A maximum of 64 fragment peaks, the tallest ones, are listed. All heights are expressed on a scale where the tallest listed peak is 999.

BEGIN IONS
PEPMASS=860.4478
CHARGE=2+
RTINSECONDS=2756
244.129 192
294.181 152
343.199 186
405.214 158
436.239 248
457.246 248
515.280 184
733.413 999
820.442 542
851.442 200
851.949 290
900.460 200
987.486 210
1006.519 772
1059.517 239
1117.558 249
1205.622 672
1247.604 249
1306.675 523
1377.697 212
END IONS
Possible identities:
1. KDVATAQWSPLSTTSK (almost certain)
Modified residues: none
Theoretical neutral mass: 1718.8839 Da
Error: -1.7 ppm
Matched intensity: 84%
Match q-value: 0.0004
From protein: Titin (Ttn, A2ASS6)
Position in protein: 19138-19153
Protein's organism: Mus musculus
Measured neutral mass: 1718.881 Da
Peak annotations: y7 = 733.413 | y9 = 1006.519 | y11 = 1205.622 | y8 = 820.442 | y12 = 1306.675 | precursor-NH3^2 = 851.949 | y10-NH3 = 1117.558 | y4 = 436.239 | y13 = 1377.697 | b9 = 987.486 | b8 = 900.460 | precursor-H2O^2 = 851.442 | b2 = 244.129 | b3 = 343.199 | b5 = 515.280

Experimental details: The sample derives from Mus musculus. Conditions of this sample: material: soleus muscle fiber sarcoplasm, laser-microdissected; extract: tryptic digest. Peptides were generated by digestion with trypsin. Acquired on Q Exactive.